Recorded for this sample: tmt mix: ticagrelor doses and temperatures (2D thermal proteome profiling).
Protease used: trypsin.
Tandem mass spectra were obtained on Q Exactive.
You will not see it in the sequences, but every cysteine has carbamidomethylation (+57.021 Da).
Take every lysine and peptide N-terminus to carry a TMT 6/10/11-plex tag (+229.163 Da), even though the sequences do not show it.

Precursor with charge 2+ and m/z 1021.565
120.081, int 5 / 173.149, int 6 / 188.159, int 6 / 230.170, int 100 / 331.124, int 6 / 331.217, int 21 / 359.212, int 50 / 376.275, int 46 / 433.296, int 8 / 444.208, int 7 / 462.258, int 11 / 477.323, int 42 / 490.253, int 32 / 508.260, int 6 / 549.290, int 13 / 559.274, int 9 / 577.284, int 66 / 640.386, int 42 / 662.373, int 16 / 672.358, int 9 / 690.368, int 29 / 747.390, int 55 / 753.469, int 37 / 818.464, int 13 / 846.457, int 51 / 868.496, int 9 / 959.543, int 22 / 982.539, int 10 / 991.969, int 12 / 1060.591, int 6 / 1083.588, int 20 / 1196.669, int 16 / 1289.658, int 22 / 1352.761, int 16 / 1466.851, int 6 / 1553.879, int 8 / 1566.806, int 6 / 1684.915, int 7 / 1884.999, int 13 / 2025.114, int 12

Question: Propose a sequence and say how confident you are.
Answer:
* EMSIGVITNDIYTK, near certain, 99%

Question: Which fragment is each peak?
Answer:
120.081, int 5 ? / 173.149, int 6 ? / 188.159, int 6 ? / 230.170, int 100 cleaved tag / 331.124, int 6 internal TND / 331.217, int 21 a1 / 359.212, int 50 b1 / 376.275, int 46 y1 / 433.296, int 8 ? / 444.208, int 7 internal ITND / 462.258, int 11 a2 / 477.323, int 42 y2 / 490.253, int 32 b2 / 508.260, int 6 ? / 549.290, int 13 a3 / 559.274, int 9 b3-18 / 577.284, int 66 b3 / 640.386, int 42 y3 / 662.373, int 16 a4 / 672.358, int 9 b4-18 / 690.368, int 29 b4 / 747.390, int 55 b5 / 753.469, int 37 y4 / 818.464, int 13 a6 / 846.457, int 51 b6 / 868.496, int 9 y5 / 959.543, int 22 b7 / 982.539, int 10 y6 / 991.969, int 12 ? / 1060.591, int 6 b8 / 1083.588, int 20 y7 / 1196.669, int 16 y8 / 1289.658, int 22 b10 / 1352.761, int 16 y10 / 1466.851, int 6 ? / 1553.879, int 8 ? / 1566.806, int 6 ? / 1684.915, int 7 ? / 1884.999, int 13 ? / 2025.114, int 12 ?

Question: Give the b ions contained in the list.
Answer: b1, b2, b3, b4, b5, b6, b7, b8 and b10.

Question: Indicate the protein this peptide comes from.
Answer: Urease accessory protein UreG (ureG, Q99RX9), residues 31 to 44.